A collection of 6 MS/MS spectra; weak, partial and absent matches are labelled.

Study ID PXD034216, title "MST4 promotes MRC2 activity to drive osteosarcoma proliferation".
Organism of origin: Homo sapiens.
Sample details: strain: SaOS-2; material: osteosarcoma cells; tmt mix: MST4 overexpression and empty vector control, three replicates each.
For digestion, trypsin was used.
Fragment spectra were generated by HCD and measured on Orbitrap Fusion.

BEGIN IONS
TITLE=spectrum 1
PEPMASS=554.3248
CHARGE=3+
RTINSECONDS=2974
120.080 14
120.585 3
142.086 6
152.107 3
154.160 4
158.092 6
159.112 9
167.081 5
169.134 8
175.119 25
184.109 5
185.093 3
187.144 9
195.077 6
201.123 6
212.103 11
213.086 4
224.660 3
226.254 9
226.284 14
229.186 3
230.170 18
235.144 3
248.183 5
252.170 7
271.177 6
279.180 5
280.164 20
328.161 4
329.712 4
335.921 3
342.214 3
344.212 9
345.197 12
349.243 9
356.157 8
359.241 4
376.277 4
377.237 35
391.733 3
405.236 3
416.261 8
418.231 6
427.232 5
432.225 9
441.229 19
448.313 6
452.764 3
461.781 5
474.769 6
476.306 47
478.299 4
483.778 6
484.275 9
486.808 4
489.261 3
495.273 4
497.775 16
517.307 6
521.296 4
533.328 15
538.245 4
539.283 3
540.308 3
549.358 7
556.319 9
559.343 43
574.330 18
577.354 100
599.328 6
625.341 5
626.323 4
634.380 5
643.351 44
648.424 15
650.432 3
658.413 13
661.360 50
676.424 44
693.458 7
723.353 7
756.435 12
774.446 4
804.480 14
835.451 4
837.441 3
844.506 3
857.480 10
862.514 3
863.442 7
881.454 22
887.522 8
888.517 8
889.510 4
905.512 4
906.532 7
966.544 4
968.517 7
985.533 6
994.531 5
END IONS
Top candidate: (+229.16)-FVTVQTIS(-18.01)GTGALR
Conf.: likely, 80%
Other contenders: (+229.16)-FVTVQT(-18.01)ISGTGALR (unlikely, 10%)
Peak identities (first sequence):
175.119 y_1
359.241 y_3
416.261 y_4
517.307 y_5
574.330 y_6
643.351 y_7
756.435 y_8
857.480 y_9
985.533 y_10
377.237 b_1
476.306 b_2
577.354 b_3
676.424 b_4
804.480 b_5
158.092 y_1-NH3
271.177 y_2-NH3
342.214 y_3-NH3
556.319 y_6-H2O
625.341 y_7-H2O
626.323 y_7-NH3
968.517 y_10-NH3
559.343 b_3-H2O
658.413 b_4-H2O
887.522 b_6-H2O
349.243 a_1
448.313 a_2
549.358 a_3
648.424 a_4
201.123 int VT
120.080 imm F
230.170 whole tag
888.517 b_6-H2O isotope

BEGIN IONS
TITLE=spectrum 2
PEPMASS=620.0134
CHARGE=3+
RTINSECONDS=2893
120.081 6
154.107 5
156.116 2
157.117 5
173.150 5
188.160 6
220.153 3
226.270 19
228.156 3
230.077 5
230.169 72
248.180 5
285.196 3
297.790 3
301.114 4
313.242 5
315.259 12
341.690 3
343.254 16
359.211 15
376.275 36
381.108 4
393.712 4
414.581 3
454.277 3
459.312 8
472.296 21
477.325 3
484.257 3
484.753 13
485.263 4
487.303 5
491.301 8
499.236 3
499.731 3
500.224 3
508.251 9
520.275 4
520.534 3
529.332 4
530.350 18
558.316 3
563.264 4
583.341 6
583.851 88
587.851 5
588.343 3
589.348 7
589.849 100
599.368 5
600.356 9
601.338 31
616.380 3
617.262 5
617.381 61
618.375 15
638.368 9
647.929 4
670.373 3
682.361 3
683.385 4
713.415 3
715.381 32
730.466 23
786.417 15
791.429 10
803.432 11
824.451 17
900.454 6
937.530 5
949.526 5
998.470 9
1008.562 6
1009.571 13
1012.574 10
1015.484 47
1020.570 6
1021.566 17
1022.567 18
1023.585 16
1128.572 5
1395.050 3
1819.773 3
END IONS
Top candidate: (+229.16)-ELENANDLLSAT(-18.01)K(+229.16)
Conf.: probable, 85%
Theoretical neutral mass: 1857.0249 Da
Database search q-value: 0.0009
Order not shown by the fragments: none
Peak identities:
376.275 y_1
459.312 y_2
530.350 y_3
617.381 y_4
730.466 y_5
359.211 b_1
472.296 b_2
601.338 b_3
715.381 b_4
786.417 b_5
900.454 b_6
1015.484 b_7
1128.572 b_8
599.368 y_4-H2O
600.356 y_4-NH3
998.470 b_7-NH3
301.114 int AND
230.169 whole tag

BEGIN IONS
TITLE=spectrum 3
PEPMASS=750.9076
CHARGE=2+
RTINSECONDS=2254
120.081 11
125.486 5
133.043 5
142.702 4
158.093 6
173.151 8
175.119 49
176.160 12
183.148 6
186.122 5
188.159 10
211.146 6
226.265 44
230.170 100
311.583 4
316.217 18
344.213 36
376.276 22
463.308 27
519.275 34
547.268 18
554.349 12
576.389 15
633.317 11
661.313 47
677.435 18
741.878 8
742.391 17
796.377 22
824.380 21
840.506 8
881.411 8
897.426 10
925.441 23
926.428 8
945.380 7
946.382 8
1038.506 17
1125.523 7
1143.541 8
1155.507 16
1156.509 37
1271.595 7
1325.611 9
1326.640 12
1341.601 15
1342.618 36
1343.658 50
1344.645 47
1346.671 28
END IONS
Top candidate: (+229.16)-D(-18.01)GYNYTLSK(+229.16)
Conf.: probable, 85%
Theoretical neutral mass: 1499.8026 Da
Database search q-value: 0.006
Order not shown by the fragments: D1-Y3
Peak identities:
376.276 y_1
463.308 y_2
576.389 y_3
677.435 y_4
840.506 y_5
547.268 b_3
661.313 b_4
824.380 b_5
925.441 b_6
1038.506 b_7
1125.523 b_8
519.275 a_3
633.317 a_4
796.377 a_5
897.426 a_6
742.391 prec-NH3^2
230.170 whole tag

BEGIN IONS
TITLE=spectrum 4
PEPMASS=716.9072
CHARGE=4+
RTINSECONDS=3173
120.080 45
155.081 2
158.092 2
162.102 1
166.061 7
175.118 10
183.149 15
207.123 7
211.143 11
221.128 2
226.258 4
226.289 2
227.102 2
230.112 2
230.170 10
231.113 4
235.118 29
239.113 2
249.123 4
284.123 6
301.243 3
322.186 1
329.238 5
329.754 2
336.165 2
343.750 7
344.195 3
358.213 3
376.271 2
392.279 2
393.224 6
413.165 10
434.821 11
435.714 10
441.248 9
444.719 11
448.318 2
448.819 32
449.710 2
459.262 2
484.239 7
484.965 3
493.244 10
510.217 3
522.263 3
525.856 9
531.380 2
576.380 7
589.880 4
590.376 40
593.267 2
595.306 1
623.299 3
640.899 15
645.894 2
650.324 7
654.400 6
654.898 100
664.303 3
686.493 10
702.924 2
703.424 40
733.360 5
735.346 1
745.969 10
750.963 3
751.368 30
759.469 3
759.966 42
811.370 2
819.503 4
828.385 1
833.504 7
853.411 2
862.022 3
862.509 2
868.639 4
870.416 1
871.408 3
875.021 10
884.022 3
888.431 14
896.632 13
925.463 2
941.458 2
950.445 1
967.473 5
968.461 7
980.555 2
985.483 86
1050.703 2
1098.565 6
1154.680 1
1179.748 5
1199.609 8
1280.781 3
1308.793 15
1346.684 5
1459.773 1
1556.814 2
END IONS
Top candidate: (+229.16)-VK(+229.16)PLPGEEPLFTIPHTQEAFR
Conf.: confident, 99%
Theoretical neutral mass: 2863.6002 Da
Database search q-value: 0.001
Order not shown by the fragments: P5-G6
Peak identities:
175.118 y_1
322.186 y_2
393.224 y_3
522.263 y_4
650.324 y_5
751.368 y_6
888.431 y_7
444.719 y_7^2
985.483 y_8
493.244 y_8^2
1098.565 y_9
1199.609 y_10
1346.684 y_11
1459.773 y_12
1556.814 y_13
329.238 b_1
686.493 b_2
343.750 b_2^2
392.279 b_3^2
896.632 b_4
448.819 b_4^2
1050.703 b_6
525.856 b_6^2
1179.748 b_7
590.376 b_7^2
1308.793 b_8
654.898 b_8^2
703.424 b_9^2
759.966 b_10^2
833.504 b_11^2
884.022 b_12^2
158.092 y_1-NH3
733.360 y_6-H2O
870.416 y_7-H2O
871.408 y_7-NH3
435.714 y_7-H2O^2
967.473 y_8-H2O
968.461 y_8-NH3
484.239 y_8-H2O^2
645.894 b_8-H2O^2
750.963 b_10-H2O^2
875.021 b_12-H2O^2
301.243 a_1
868.639 a_4
155.081 int PG
183.149 int PL-CO
207.123 int PH-CO
211.143 int PL
221.128 int FT-CO
227.102 int EP
230.112 int TQ
231.113 int FT-H2O
235.118 int PH
239.113 int HT
249.123 int FT
284.123 int PGE
336.165 int PHT
358.213 int PLF
413.165 int PGEE
459.262 int PLFT
510.217 int PGEEP
593.267 int PHTQE
623.299 int PLPGEE
664.303 int PHTQEA
120.080 imm F
230.170 whole tag

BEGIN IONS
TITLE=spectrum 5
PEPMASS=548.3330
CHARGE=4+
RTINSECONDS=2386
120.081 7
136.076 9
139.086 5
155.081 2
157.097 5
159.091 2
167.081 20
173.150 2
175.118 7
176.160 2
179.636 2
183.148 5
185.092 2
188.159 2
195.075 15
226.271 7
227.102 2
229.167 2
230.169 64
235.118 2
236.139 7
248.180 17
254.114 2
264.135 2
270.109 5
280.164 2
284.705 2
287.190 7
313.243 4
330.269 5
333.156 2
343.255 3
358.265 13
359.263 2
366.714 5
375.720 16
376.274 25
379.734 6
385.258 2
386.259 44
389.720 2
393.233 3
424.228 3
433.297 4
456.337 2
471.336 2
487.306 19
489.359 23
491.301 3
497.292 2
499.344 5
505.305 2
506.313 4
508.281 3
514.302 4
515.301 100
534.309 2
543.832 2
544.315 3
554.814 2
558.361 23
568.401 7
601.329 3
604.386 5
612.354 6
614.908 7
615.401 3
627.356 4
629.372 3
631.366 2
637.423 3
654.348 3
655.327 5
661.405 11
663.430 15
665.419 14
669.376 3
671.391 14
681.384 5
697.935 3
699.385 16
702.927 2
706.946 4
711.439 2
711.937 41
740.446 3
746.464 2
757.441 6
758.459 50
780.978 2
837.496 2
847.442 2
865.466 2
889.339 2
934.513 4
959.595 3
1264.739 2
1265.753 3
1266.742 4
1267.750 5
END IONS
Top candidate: (+229.16)-GVEPSPS(-18.01)PIK(+229.16)PGDIK(+229.16)
Conf.: likely, 75%
Peak identities:
376.274 y_1
489.359 y_2
604.386 y_3
661.405 y_4
758.459 y_5
379.734 y_5^2
558.361 y_6^2
614.908 y_7^2
663.430 y_8^2
697.935 y_9^2
746.464 y_10^2
287.190 b_1
386.259 b_2
515.301 b_3
612.354 b_4
699.385 b_5
865.466 b_7
740.446 y_5-H2O
780.978 y_11-H2O^2
497.292 b_3-H2O
847.442 b_7-H2O
358.265 a_2
487.306 a_3
671.391 a_5
543.832 prec-H2O^4
139.086 int PS(-18.01)-CO
155.081 int PG
157.097 int PS-CO
167.081 int PS(-18.01)
185.092 int PS
227.102 int EP
254.114 int SPS(-18.01)
264.135 int PS(-18.01)P
270.109 int PGD
280.164 int S(-18.01)PI
568.401 int PIK(+229.16)
637.423 int S(-18.01)PIK(+229.16)
837.496 int PIK(+229.16)PGD
230.169 whole tag

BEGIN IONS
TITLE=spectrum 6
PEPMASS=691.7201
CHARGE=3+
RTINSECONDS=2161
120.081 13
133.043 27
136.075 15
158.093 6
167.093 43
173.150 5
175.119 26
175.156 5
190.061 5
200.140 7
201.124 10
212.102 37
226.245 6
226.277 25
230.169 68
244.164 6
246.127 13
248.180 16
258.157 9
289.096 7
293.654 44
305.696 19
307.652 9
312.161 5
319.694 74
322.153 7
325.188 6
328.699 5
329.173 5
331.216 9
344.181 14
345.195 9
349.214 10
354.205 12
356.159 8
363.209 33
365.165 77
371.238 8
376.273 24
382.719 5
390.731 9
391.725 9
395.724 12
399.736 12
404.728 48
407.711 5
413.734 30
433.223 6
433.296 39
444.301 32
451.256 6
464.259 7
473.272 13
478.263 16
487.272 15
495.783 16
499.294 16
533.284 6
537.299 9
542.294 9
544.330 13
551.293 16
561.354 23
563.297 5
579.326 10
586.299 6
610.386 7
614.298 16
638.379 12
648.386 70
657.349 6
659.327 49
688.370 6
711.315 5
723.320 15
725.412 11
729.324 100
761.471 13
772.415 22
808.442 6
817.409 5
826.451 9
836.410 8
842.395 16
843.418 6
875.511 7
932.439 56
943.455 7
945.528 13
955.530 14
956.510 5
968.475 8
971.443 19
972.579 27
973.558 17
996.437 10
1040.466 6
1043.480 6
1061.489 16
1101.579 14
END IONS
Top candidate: (+229.16)-TLH(+57.02)STFQPNISQGK(+229.16)
Conf.: probable, 90%
Theoretical neutral mass: 2072.1420 Da
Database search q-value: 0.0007
Order not shown by the fragments: none
Peak identities:
376.273 y_1
433.296 y_2
561.354 y_3
648.386 y_4
761.471 y_5
875.511 y_6
331.216 b_1
444.301 b_2
638.379 b_3
319.694 b_3^2
725.412 b_4
363.209 b_4^2
826.451 b_5
413.734 b_5^2
487.272 b_6^2
1101.579 b_7
551.293 b_7^2
544.330 y_3-NH3
354.205 b_4-H2O^2
808.442 b_5-H2O
404.728 b_5-H2O^2
478.263 b_6-H2O^2
542.294 b_7-H2O^2
610.386 a_3
325.188 int PNI
120.081 imm F
230.169 whole tag